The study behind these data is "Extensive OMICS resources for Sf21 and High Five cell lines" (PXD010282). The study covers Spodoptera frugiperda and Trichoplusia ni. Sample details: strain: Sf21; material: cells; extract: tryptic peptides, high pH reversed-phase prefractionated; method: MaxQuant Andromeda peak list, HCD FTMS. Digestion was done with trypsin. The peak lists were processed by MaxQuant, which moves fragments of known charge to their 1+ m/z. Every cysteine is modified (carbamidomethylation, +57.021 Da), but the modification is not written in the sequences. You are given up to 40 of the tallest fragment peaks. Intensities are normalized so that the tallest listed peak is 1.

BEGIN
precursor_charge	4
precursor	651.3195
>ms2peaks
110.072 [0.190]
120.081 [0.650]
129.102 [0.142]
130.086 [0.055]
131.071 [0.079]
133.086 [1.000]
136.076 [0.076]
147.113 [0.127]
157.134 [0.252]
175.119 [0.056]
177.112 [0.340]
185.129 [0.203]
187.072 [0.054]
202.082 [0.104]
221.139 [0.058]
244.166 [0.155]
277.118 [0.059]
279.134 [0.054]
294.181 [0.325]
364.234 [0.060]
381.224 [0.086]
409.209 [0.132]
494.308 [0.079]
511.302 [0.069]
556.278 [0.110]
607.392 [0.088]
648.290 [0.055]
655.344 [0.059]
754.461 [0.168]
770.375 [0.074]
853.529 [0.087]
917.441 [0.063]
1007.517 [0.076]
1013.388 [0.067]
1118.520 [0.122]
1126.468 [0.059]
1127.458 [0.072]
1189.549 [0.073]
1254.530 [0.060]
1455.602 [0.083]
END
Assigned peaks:
147.113: y(1)
244.166: y(2)
381.224: y(3)
494.308: y(4)
607.392: y(5)
754.461: y(6)
853.529: y(7)
129.102: y(1)-18
130.086: y(1)-17
1013.388: b(8)-18
1127.458: b(9)-17
1254.530: b(10)-18
1455.602: b(12)-18
364.234: internal LLH
511.302: internal FLLH
110.072: imm H
120.081: imm F
136.076: imm Y
Possible sequences:
1. QDTEEYHQIQSNFEVFLLHPK (toss-up, 45%)
2. QDTEEYHQLQSNFEVFLLHPK (toss-up, 45%)
The sequence fits with Ile and with Leu.
Precursor neutral mass: 2601.249 Da